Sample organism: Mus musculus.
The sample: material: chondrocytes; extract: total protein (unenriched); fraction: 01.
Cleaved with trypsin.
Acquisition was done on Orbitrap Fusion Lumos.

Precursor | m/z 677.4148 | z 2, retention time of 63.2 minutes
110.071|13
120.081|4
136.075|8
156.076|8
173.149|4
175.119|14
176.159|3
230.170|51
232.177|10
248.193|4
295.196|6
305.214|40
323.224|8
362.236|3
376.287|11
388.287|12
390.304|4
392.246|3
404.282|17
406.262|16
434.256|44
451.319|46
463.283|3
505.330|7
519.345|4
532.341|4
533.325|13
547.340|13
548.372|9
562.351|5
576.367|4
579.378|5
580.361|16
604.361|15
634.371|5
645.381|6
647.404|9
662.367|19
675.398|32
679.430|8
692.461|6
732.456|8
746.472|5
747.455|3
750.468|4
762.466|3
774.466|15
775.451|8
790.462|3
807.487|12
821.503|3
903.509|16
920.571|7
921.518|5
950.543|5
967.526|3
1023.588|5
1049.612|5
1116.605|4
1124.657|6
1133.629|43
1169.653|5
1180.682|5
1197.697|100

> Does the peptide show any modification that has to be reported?
Reportable modification: yes; a TMTpro tag on the N-terminus and a TMTpro tag on K7.

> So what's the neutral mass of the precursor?
By the relation M = (m/z − 1.00728) × 2, M is 1352.815 Da.

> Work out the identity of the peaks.
- y1, 451.319
- y2, 580.361
- y3, 679.430
- y4, 750.468
- y5, 807.487
- y6, 920.571
- b1, 434.256
- b2, 547.340
- b3, 604.361
- b4, 675.398
- b5, 774.466
- b6, 903.509
- y2-H2O, 562.351
- y4-H2O, 732.456
- y5-NH3, 790.462
- a1, 406.262
- a2, 519.345
- a3, 576.367
- a4, 647.404
- a5, 746.472
- tag ion, 305.214

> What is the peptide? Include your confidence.
#1 (tmtpro)-ELGAVEK(tmtpro) (confidence 0.99)